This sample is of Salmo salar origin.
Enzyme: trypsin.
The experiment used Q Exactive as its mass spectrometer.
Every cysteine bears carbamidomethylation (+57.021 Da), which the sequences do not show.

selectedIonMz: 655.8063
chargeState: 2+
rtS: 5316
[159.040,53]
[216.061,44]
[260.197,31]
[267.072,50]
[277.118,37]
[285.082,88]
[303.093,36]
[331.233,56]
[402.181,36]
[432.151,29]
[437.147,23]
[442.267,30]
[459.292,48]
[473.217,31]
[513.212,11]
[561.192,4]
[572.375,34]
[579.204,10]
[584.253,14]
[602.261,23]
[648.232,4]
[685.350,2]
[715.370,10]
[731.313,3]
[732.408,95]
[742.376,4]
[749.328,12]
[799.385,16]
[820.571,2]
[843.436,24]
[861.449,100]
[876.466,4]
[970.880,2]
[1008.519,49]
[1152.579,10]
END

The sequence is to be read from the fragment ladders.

Precursor m/z 655.8063, charge 2+, neutral mass 1309.598 Da.

The y ions, taken from the C-terminus, build up from water plus a proton (19.018):
y2 260.197: +241.179 = a gap consistent with K + L/I
y3 331.233: +71.036 = A
y4 459.292: +128.059 = Q
y5 572.375: +113.083 = L/I
y6 732.408: +160.033 = C(+57.02)
y7 861.449: +129.041 = E
y8 1008.519: +147.070 = F
y10 1152.579: +144.060 = a gap consistent with G + S
Spacing between the final y ion and MH+: 158.03 = D with the terminal +43.01

Reading the b ions from the N-terminus, with a proton (1.007) as the start:
b1 159.040: +158.033 = D with the terminal +43.01
b2 216.061: +57.021 = G
b3 303.093: +87.032 = S
b5 579.204: +276.111 = a gap consistent with E + F

Putting the steps together: (+43.01)-DGSFECLQA[gap 241.179]. This is not a full sequence. Each L may be isoleucine.

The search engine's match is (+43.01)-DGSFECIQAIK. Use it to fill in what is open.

241.179 Da is IK, whose residues add up to 241.179.
The whole peptide comes to 1309.597 Da, against 1309.598 measured.

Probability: 90%
Fragment ions: b1 (159.040) | b2 (216.061) | y2 (260.197) | internal-FE (277.118) | b3-H2O (285.082) | b3 (303.093) | y3 (331.233) | internal-CIQ (402.181) | b4-H2O (432.151) | internal-FEC (437.147) | y4-NH3 (442.267) | y4 (459.292) | internal-CIQA (473.217) | b5-H2O (561.192) | y5 (572.375) | b5 (579.204) | y6 (732.408) | y7-H2O (843.436) | y7 (861.449) | y8 (1008.519) | y10 (1152.579)